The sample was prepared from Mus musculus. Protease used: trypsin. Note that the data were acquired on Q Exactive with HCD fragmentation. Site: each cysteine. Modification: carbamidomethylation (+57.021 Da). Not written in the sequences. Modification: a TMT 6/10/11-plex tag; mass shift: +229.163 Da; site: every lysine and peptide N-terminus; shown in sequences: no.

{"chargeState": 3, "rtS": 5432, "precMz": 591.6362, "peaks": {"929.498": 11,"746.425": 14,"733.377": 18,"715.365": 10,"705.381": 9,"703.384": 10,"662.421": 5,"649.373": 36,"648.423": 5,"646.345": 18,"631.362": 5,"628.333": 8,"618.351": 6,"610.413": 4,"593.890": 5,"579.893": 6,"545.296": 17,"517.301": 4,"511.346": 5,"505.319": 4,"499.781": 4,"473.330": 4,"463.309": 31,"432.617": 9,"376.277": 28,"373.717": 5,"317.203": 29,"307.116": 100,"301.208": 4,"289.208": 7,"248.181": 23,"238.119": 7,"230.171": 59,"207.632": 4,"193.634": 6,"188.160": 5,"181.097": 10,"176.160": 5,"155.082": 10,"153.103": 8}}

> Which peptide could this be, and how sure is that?
SPMTSLT(ph)PGESK
Conf.: secure

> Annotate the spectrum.
m/z 155.082: int(PG)
m/z 230.171: intact tag
m/z 289.208: a1
m/z 317.203: b1
m/z 373.717: y5++
m/z 376.277: y1
m/z 463.309: y2
m/z 517.301: a3
m/z 545.296: b3
m/z 618.351: a4
m/z 628.333: b4-H2O
m/z 631.362: y4-H2O
m/z 646.345: b4
m/z 649.373: y4
m/z 705.381: a5
m/z 715.365: b5-H2O
m/z 733.377: b5
m/z 746.425: y5
m/z 929.498: b7-H3PO4

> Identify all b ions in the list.
b1, b3, b4 and b5.